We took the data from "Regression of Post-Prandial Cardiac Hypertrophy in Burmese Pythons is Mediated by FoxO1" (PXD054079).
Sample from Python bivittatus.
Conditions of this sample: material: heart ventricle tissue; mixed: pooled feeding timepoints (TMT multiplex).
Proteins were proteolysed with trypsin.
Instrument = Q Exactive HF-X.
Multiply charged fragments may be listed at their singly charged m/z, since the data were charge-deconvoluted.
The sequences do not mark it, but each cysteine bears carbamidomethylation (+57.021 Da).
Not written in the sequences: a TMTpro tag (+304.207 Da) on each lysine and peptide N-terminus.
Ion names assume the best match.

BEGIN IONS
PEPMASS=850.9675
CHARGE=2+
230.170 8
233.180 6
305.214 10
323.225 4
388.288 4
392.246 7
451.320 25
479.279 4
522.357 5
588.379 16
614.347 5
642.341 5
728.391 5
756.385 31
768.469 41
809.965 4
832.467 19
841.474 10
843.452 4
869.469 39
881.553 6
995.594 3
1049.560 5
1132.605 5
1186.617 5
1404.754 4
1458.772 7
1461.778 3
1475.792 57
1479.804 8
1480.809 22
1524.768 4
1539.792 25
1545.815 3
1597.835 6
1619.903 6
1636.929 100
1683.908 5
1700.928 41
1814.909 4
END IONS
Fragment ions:
whole tag	305.21
b1	392.25
y1	451.32
b2	479.28
y2	588.38
a3	614.35
b3	642.34
a4	728.39
b4	756.39
y4-CH4SO	768.47
y4	832.47
a5	841.47
b5	869.47
y5-CH4SO	881.55
y6-CH4SO	995.59
b7-CH4SO	1049.56
b8-CH4SO	1186.62
p	1700.93
Best hit: SSYNLPM[+15.9949]HK (99%)
Calculated mass: 1699.9213 Da
Error: -0.5 ppm
Intensity explained: 48%
Source protein: 60S ribosomal protein L4 (RPL4, A0A9F2MVS3)
Protein's organism: Python bivittatus
Observed mass: 1699.920 Da
Order not shown by the fragments: P6-M7